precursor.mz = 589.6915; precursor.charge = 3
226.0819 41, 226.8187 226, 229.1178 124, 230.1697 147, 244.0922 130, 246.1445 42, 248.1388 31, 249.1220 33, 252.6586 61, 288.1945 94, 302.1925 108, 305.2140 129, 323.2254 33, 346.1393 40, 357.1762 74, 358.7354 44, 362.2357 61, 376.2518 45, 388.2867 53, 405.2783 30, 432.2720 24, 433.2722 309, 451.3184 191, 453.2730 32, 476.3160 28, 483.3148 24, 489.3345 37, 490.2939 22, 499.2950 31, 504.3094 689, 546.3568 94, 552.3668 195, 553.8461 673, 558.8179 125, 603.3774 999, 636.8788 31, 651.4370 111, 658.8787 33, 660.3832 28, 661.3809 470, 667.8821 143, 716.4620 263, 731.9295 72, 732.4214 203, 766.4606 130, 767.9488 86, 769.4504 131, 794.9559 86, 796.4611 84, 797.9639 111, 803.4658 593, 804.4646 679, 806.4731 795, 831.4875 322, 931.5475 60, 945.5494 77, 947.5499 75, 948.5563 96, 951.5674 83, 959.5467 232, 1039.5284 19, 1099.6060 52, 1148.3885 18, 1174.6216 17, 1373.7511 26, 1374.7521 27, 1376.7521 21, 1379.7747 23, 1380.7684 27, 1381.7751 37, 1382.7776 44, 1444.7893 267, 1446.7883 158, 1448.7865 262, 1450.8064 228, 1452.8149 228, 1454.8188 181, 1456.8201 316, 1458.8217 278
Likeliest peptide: (+304.21)-GALDALRDVTK(+304.21), 99%
Modified residues: a TMTpro tag on the N-terminus and a TMTpro tag on K11
Error: -1.2 ppm
Share of listed intensity explained: 23%
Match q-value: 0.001
Species: Bdellovibrio bacteriovorus
Annotation:
553.8461,y7^2+
661.3809,b4
433.2722,b2
732.4214,b5
552.3668,y2
451.3184,y1
766.4606,y4
305.2140,tag ion
558.8179,b8^2+
651.4370,y3
546.3568,b3
362.2357,b1
1099.6060,b8-17
658.8787,b10^2+
453.2730,y5-17^2+
405.2783,a2

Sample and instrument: In terms of species, the sample is from Bdellovibrio bacteriovorus HD100. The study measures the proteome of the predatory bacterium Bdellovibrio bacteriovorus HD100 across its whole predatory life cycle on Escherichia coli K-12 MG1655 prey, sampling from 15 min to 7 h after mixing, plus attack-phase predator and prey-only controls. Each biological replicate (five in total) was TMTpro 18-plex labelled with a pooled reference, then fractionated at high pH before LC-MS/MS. Recorded for this sample: strain: HD100 and K-12 MG1655; material: cell pellet; genotype: wild type; medium: Ca/HEPES buffer. The sample was digested using trypsin. The mass spectrometer was Orbitrap Fusion Lumos.